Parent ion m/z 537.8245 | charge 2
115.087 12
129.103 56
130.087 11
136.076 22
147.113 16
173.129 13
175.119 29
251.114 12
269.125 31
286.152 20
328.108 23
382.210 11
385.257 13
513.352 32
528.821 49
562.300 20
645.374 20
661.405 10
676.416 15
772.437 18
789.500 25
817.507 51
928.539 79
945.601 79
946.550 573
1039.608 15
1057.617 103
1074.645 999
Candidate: ERLYPLRK
Match confidence: very high, 99%
PTMs: none
Elemental formula: C49H83N15O12
Precursor error: -0.1 ppm
Intensity explained: 63%
Bond coverage: 6 of 7
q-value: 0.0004
From protein: Large ribosomal subunit protein uL29 (Rpl35, Q6ZWV7)
Organism: Mus musculus
Order not shown by the fragments: P5-L6
Peak annotations:
y1	147.113
y4	513.352
y5	676.416
y6	789.500
y7	945.601
b2	286.152
b4	562.300
b6	772.437
b7	928.539
y1-H2O	129.103
y1-NH3	130.087
b2-NH3	269.125
b3-NH3	382.210
p-H2O^2+	528.821
p	1074.645
immonium Y	136.076

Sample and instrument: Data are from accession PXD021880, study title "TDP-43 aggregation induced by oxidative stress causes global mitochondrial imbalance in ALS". The sample originates from Mus musculus. Peptides were produced with trypsin as the protease. The mass spectrometer used for acquisition was Q Exactive HF. These are deconvoluted peaks, so an ion of higher charge, the precursor included, can appear at its 1+ m/z.